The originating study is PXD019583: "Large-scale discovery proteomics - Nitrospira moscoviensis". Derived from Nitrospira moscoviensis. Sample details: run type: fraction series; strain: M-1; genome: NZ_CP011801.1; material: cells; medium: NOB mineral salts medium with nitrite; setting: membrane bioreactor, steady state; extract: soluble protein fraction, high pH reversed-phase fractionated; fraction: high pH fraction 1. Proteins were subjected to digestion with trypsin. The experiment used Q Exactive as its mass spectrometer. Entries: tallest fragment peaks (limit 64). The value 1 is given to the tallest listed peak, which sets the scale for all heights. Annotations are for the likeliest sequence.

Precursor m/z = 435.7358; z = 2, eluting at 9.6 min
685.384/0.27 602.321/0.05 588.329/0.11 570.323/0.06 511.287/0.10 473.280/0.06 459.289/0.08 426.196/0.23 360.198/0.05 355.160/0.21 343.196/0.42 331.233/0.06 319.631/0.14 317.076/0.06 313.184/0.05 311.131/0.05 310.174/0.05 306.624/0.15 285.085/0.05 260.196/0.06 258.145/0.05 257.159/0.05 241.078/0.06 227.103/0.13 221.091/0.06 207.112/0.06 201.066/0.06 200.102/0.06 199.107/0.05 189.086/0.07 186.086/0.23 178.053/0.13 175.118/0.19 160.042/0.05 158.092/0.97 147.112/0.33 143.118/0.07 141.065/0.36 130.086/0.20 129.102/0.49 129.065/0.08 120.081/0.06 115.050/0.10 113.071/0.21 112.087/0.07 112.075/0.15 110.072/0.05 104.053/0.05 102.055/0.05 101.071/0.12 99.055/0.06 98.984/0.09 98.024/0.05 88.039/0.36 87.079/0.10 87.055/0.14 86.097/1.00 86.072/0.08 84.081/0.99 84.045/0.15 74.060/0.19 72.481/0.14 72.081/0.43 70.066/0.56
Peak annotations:
* 147.112 = y1
* 260.196 = y2
* 331.233 = y3
* 459.289 = y4
* 588.329 = y5
* 685.384 = y6
* 343.196 = y6++
* 186.086 = b2
* 129.102 = y1-H2O
* 130.086 = y1-NH3
* 570.323 = y5-H2O
* 87.055 = a1
* 158.092 = a2
* 313.184 = internal QAL
* 355.160 = internal PEQ
* 426.196 = internal APEQ
* 70.066 = P immonium
* 84.045 = E-H2O immonium
* 84.081 = K-NH3 immonium
* 86.097 = L/I immonium
* 101.071 = Q immonium
* 102.055 = E immonium
Candidate peptides:
1. NAPEQALK, 99%
Elemental formula: C37H63N11O13 | Error: -4.2 ppm | Intensity explained: 60% | Bond coverage: 6 of 7 | Species: Nitrospira moscoviensis | Residues whose order the peaks leave open: N1-A2